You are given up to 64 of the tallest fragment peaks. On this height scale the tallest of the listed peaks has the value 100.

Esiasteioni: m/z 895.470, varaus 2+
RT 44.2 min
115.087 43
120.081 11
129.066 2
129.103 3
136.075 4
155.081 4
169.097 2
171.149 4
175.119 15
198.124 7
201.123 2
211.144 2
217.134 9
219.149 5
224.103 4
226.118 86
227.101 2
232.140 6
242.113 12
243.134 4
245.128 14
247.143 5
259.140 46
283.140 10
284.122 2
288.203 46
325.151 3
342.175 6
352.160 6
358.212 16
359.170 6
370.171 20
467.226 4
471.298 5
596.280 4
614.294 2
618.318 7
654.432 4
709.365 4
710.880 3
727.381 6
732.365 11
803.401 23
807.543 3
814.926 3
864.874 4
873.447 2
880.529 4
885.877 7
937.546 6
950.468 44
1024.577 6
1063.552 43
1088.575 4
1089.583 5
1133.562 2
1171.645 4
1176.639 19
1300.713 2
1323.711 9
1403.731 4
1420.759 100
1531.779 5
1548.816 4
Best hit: SGPQPFLLFANSQDIR (confidence 0.99)
Modified residues: none
Explained intensity: 75%
Backbone bonds with an ion: 11 of 15
Protein match: Pro-epidermal growth factor (EGF, P01133)
Order not fixed by the main ion series: S1-P3, S12-D14
Fragment annotation: 120.081 is imm F; 155.081 is GP internal; 175.119 is y1; 198.124 is PQ-CO internal; 217.134 is PF-CO internal; 224.103 is b3-H2O; 226.118 is PQ internal; 242.113 is b3; 245.128 is PF internal; 283.140 is GPQ internal; 288.203 is y2; 342.175 is a4; 352.160 is b4-H2O; 358.212 is PFL internal; 370.171 is b4; 467.226 is b5; 471.298 is PFLL internal; 596.280 is b6-H2O; 614.294 is b6; 618.318 is y5; 709.365 is b7-H2O; 710.880 is y12 2+; 727.381 is b7; 732.365 is y6; 803.401 is y7; 814.926 is y14-NH3 2+; 950.468 is y8; 1063.552 is y9; 1176.639 is y10; 1323.711 is y11; 1403.731 is y12-NH3; 1420.759 is y12; 1531.779 is y13-NH3; 1548.816 is y13

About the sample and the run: The biological material was derived from Homo sapiens. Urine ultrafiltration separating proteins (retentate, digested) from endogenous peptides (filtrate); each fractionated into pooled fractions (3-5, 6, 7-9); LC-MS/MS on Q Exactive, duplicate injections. Sample details: material: urine; clinical group: healthy; extract: protein fraction (ultrafiltration retentate, digested); fraction: fraction 3-5; method: LC-MS/MS, Q Exactive. Precursor fragmentation: HCD.